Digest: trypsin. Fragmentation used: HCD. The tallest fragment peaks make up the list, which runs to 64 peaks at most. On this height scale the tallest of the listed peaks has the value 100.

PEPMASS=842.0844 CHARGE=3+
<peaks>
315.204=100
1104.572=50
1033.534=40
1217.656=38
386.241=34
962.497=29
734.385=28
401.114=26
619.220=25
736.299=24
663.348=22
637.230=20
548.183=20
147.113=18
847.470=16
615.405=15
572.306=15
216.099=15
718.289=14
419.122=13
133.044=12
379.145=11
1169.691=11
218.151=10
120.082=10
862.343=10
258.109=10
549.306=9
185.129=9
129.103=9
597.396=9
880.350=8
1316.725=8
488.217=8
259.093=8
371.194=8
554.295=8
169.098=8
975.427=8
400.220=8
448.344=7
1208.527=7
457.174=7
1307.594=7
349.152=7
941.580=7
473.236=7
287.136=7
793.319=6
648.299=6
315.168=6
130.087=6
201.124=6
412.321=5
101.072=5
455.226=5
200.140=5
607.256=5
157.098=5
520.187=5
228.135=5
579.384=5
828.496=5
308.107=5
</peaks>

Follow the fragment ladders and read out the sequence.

The precursor appears at m/z 842.0844 with charge 3+; its neutral mass is 2523.231 Da.

For the y series, read from the C-terminus and start from water plus a proton (19.018):
y1 147.113: +128.095 = K
y2 218.151: +71.038 = A
y3 315.204: +97.053 = P
y4 386.241: +71.037 = A
y5 549.306: +163.065 = Y
y6 663.348: +114.042 = N
y7 734.385: +71.037 = A
y8 847.470: +113.085 = L/I
y9 962.497: +115.027 = D
y10 1033.534: +71.037 = A
y11 1104.572: +71.038 = A
y12 1217.656: +113.084 = L/I
y13 1316.725: +99.069 = V
Step from the final y ion to the whole peptide (MH+): 1207.51 = an unread stretch

Take a proton (1.007) as the start and read the b series from the N-terminus:
b2 259.093: +258.086 = tentatively E + E
b3 419.122: +160.029 = C(+57.02)
b5 637.230: +218.108 = possibly A + F (order not shown)
b6 736.299: +99.069 = V
b7 793.319: +57.020 = G
b8 880.350: +87.031 = S
b 1208.527: +328.177 = an unread stretch
b 1307.594: +99.067 = V

These steps get as far as [gap 258.086]C[Carbamidomethyl][gap 218.108]VGS[gap 328.177]VLAADLANYAPAK, leaving the gaps open. L stands for leucine or isoleucine, which have the same mass.

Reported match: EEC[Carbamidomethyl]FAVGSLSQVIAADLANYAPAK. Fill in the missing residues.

EE accounts for the 258.086 gap (calc. 258.085).
FA accounts for the 218.108 gap (calc. 218.106).
LSQ accounts for the 328.177 gap (calc. 328.175).
Calculated mass 2523.232 Da; observed 2523.231 Da.

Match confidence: 0.99
Assignments: 315.204 -> y3 | 1104.572 -> y11 | 1033.534 -> y10 | 1217.656 -> y12 | 386.241 -> y4 | 962.497 -> y9 | 734.385 -> y7 | 401.114 -> b3-H2O | 619.220 -> b5-H2O | 736.299 -> b6 | 663.348 -> y6 | 637.230 -> b5 | 548.183 -> b4-H2O | 147.113 -> y1 | 847.470 -> y8 | 216.099 -> internal SQ | 718.289 -> b6-H2O | 419.122 -> b3 | 133.044 -> imm(C(cam)) | 379.145 -> internal C[Carbamidomethyl]FA | 218.151 -> y2 | 120.082 -> imm(F) | 862.343 -> b8-H2O | 258.109 -> internal AAD | 549.306 -> y5 | 185.129 -> internal IA | 129.103 -> y1-H2O | 880.350 -> b8 | 1316.725 -> y13 | 259.093 -> b2 | 371.194 -> internal IAAD | 169.098 -> internal AP | 975.427 -> b9-H2O | 1208.527 -> b11 | 1307.594 -> b12 | 349.152 -> internal ANY | 473.236 -> y9-NH3++ | 793.319 -> b7 | 315.168 -> internal SQV | 130.087 -> y1-NH3 | 201.124 -> y2-NH3 | 101.072 -> imm(Q) | 200.140 -> y2-H2O | 157.098 -> internal VG | 228.135 -> internal QV | 308.107 -> internal C[Carbamidomethyl]F